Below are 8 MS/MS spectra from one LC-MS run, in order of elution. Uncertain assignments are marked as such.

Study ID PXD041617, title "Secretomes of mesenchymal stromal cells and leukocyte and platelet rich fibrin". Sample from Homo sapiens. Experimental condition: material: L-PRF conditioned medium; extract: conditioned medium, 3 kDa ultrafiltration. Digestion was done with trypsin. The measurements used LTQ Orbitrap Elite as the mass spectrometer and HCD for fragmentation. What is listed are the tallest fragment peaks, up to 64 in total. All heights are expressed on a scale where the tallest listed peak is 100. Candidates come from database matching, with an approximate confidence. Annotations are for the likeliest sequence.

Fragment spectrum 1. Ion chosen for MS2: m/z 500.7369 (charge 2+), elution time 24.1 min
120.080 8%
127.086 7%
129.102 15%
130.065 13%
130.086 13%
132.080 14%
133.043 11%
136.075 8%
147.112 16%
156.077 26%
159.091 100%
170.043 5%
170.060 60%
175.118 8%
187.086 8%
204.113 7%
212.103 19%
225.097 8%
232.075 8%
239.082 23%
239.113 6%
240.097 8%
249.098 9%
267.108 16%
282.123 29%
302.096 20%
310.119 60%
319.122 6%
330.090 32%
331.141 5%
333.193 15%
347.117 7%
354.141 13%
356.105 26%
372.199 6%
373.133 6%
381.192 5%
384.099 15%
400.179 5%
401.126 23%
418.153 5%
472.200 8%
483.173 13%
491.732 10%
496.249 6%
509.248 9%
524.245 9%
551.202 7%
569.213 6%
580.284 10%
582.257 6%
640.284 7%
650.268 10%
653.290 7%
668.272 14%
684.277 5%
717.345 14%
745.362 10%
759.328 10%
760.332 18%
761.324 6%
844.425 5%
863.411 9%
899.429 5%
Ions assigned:
y1 +K	147.112
y2 +W	333.193
y7	863.411
b2 +HS	225.097
b5 +C(cam)PS	569.213
b6 +V	668.272
y1-H2O	129.102
y1-NH3	130.086
b5-H2O	551.202
b6-H2O	650.268
a6	640.284
precursor-H2O²⁺	491.732
imm. C(cam)	133.043
imm. W	159.091
Peptide matches:
* HSC(cam)PSVWK (confidence 80%)
* other (confidence 20%)

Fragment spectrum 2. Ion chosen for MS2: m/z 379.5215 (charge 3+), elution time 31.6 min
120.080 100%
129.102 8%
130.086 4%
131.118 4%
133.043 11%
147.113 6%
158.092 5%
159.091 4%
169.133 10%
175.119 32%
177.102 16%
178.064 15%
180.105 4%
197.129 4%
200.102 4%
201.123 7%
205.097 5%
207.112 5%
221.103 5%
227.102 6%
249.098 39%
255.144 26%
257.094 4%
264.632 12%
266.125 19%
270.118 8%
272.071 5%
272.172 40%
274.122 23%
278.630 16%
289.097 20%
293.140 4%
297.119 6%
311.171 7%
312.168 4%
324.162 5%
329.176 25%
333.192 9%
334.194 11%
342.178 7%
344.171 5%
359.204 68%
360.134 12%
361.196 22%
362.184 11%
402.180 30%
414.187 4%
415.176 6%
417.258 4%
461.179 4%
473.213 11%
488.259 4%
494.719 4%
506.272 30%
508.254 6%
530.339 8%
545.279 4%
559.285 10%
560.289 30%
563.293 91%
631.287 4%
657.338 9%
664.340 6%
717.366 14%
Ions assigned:
y1 +R	175.119
y2 +P	272.172
y3 +S	359.204
y3²⁺	180.105
y4 +F	506.272
y5 +G	563.293
y6 +T	664.340
b2 +IC(cam)	274.122
b3 +Q	402.180
b4 +A	473.213
b6 +TG	631.287
y1-NH3	158.092
y2-NH3	255.144
y3-NH3	342.178
y4-H2O	488.259
y5-H2O	545.279
y6-NH3²⁺	324.162
y7-H2O	717.366
internal GF-CO	177.102
internal QA	200.102
internal GF	205.097
internal C(cam)Q	289.097
internal C(cam)QA	360.134
internal C(cam)QAT	461.179
imm. F	120.080
imm. C(cam)	133.043
Peptide matches:
* IC(cam)QATGFSPR (confidence 99%)
Elemental formula: C48H77N15O15S
Mass error: -1.5 ppm
Explained intensity: 61%
Bond coverage: 8 of 9

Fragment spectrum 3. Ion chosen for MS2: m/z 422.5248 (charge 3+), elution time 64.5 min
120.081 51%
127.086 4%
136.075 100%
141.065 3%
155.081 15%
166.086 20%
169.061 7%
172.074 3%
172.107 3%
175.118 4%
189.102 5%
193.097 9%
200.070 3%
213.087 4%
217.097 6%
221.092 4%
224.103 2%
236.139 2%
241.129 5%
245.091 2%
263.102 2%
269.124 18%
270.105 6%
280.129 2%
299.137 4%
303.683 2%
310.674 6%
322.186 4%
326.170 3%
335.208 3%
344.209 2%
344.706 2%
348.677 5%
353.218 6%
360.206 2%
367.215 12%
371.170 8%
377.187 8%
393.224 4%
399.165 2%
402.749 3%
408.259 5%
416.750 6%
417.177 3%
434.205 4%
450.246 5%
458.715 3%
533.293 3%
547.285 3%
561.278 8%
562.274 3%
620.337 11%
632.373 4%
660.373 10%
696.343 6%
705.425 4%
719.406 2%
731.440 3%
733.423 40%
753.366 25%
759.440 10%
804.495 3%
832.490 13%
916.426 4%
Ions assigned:
y1 +R	175.118
y2 +F	322.186
y3 +A	393.224
y4 +G	450.246
y6 +YT(-h2o)	696.343
y6²⁺	348.677
y7 +G	753.366
y7²⁺	377.187
y8 +Y	916.426
y8²⁺	458.715
b2-H2O	169.061
internal T(-h2o)G	141.065
internal GY-CO	193.097
internal GY	221.092
imm. F	120.081
imm. Y	136.075
Peptide matches:
* EGYYGYT(-h2o)GAFR (confidence 90%)
Elemental formula: C60H76N14O17
Mass error: +1.0 ppm
Explained intensity: 46%
Bond coverage: 7 of 10

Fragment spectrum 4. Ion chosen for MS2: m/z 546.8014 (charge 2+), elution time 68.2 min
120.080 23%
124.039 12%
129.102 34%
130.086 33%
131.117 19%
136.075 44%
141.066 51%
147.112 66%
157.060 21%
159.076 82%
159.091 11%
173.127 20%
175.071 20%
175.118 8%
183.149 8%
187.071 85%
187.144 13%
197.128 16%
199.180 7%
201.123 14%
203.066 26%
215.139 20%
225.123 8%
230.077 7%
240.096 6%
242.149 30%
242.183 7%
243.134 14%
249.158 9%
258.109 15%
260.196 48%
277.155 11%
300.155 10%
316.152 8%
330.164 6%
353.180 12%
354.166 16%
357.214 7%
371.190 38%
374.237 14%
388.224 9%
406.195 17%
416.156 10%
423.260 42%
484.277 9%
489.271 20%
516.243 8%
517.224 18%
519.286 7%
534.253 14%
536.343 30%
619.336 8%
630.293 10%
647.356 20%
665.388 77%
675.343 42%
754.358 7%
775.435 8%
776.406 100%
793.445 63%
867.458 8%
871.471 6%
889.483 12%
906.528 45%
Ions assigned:
y1 +K	147.112
y2 +L	260.196
y3 +Y	423.260
y4 +L	536.343
y5 +E	665.388
y6 +Q	793.445
y7 +L	906.528
b2 +GE	187.071
b3 +L	300.155
y1-H2O	129.102
y1-NH3	130.086
y6-H2O	775.435
y6-H2O²⁺	388.224
a2	159.076
internal EL-CO	215.139
internal EL-H2O	225.123
internal QE-H2O	240.096
internal LQ	242.149
internal EL	243.134
internal LY-CO	249.158
internal QE	258.109
internal LY	277.155
internal ELQ-H2O	353.180
internal ELQ	371.190
internal ELY	406.195
internal LQEL	484.277
internal QELY	534.253
imm. Y	136.075
Peptide matches:
* GELQELYLK (confidence 99%)
Elemental formula: C50H81N11O16
Mass error: +1.8 ppm
Explained intensity: 59%
Bond coverage: 7 of 8

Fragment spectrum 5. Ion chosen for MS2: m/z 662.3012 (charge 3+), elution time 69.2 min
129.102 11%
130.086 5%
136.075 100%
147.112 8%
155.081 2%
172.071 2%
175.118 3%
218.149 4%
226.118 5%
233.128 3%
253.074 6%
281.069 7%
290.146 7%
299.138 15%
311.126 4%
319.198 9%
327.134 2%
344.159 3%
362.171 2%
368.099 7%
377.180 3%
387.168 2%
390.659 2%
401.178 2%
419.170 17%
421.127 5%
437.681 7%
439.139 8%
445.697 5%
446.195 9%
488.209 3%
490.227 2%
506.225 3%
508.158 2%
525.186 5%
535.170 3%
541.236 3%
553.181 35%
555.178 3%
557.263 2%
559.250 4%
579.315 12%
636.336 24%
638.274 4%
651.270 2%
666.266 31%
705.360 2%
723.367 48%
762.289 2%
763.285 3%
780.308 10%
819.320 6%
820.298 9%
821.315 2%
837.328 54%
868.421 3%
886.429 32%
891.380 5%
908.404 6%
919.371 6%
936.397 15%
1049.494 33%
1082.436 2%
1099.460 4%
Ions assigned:
y1 +K	147.112
y2 +A	218.149
y3 +T	319.198
y5 +PY	579.315
y6 +G	636.336
y7 +S	723.367
y8 +Y	886.429
y9 +Y	1049.494
b2 +C(pyrocam)H	281.069
b3 +S	368.099
b4 +A	439.139
b5 +N	553.181
b6 +L	666.266
b7 +N	780.308
b7²⁺	390.659
b8 +G	837.328
b8²⁺	419.170
b9 +V	936.397
b10 +Y	1099.460
y1-H2O	129.102
y1-NH3	130.086
y7-H2O	705.360
y8-H2O	868.421
b4-H2O	421.127
b5-H2O	535.170
b7-H2O	762.289
b7-NH3	763.285
b8-H2O	819.320
b8-NH3	820.298
b9-NH3	919.371
b10-NH3	1082.436
a2	253.074
a5	525.186
a6	638.274
a9	908.404
internal GP	155.081
internal NG	172.071
internal YY-CO	299.138
internal YY	327.134
internal PYT-H2O	344.159
internal PYT	362.171
imm. Y	136.075
Peptide matches:
* C(pyrocam)HSANLNGVYYSGPYTAK (confidence 75%)
* other (confidence 25%)

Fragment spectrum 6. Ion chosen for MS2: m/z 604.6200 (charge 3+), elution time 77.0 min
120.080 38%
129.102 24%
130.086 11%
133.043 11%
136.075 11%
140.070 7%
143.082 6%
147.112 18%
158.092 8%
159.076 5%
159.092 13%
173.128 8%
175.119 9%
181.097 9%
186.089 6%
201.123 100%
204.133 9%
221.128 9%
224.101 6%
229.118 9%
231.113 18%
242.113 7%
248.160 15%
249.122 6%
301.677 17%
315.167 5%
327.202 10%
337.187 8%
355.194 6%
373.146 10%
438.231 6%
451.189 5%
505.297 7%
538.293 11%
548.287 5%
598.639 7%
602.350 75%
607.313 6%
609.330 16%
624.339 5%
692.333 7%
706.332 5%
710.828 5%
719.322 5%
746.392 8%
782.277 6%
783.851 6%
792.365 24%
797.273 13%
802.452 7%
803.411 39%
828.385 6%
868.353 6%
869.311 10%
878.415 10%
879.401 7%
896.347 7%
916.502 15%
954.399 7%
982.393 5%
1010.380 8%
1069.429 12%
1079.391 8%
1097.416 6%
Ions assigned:
y1 +K	147.112
y2 +T	248.160
y5 +GSI	505.297
y6 +P	602.350
y6²⁺	301.677
y9 +NSL	916.502
y14²⁺	792.365
b2 +DI	229.118
b6	797.273
b7 +V	896.347
b8 +N	1010.380
b9 +S	1097.416
y1-H2O	129.102
y1-NH3	130.086
y14-NH3²⁺	783.851
a2	201.123
a8	982.393
internal PGS-H2O	224.101
internal PGS	242.113
internal NSL	315.167
internal SLPG	355.194
imm. C(cam)	133.043
Peptide matches:
* DIC(cam)EEQVNSLPGSITK + a sodium ion in place of a proton (+21.982 Da) (site open) (confidence 90%)

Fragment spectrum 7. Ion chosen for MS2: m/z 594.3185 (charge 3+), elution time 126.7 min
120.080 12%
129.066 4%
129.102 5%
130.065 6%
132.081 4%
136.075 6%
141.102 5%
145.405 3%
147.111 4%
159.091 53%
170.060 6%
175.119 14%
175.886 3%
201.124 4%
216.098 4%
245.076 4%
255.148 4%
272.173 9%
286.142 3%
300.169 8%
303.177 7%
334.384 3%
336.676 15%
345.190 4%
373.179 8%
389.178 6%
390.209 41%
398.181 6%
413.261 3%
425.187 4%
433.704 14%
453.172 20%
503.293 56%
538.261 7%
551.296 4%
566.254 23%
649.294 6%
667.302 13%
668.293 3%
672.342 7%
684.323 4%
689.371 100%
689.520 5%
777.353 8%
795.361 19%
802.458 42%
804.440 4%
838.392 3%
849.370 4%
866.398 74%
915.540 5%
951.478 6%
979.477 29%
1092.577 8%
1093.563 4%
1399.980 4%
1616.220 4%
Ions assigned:
y1 +R	175.119
y2 +Q	303.177
y3 +S	390.209
y4 +L	503.293
y5 +W	689.371
y5²⁺	345.190
y6 +I	802.458
y7 +L	915.540
b2 +DE	245.076
b4 +AH	453.172
b5 +I	566.254
b6 +T	667.302
b7 +Q	795.361
b7²⁺	398.181
b8 +A	866.398
b8²⁺	433.704
b9 +L	979.477
b10 +I	1092.577
y3-NH3	373.179
y5-NH3	672.342
y5-NH3²⁺	336.676
b6-H2O	649.294
b7-H2O	777.353
b7-H2O²⁺	389.178
b8-NH3	849.370
b8-NH3²⁺	425.187
a5	538.261
internal LS	201.124
internal SQ	216.098
internal IW-CO	272.173
internal IW	300.169
imm. W	159.091
Peptide matches:
* DEAHITQALIWLSQR (confidence 99%)
Elemental formula: C79H125N23O24
Mass error: +3.9 ppm
Explained intensity: 85%
Bond coverage: 12 of 14

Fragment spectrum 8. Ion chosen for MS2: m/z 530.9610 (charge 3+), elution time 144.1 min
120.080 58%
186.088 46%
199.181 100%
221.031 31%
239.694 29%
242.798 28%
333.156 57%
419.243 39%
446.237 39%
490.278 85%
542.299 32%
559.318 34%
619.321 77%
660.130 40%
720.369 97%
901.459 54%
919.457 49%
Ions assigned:
y3 +LMR	419.243
y4 +A	490.278
y5 +E	619.321
y6 +T	720.369
y8 +AQ	919.457
b5	559.318
y8-H2O	901.459
b5-NH3	542.299
a2	199.181
internal AN	186.088
internal ANF	333.156
internal LANF	446.237
imm. F	120.080
Peptide matches:
* LLANFLAQTEALMR (confidence 90%)
Elemental formula: C71H119N19O20S
Mass error: +0.8 ppm
Explained intensity: 86%
Bond coverage: 6 of 13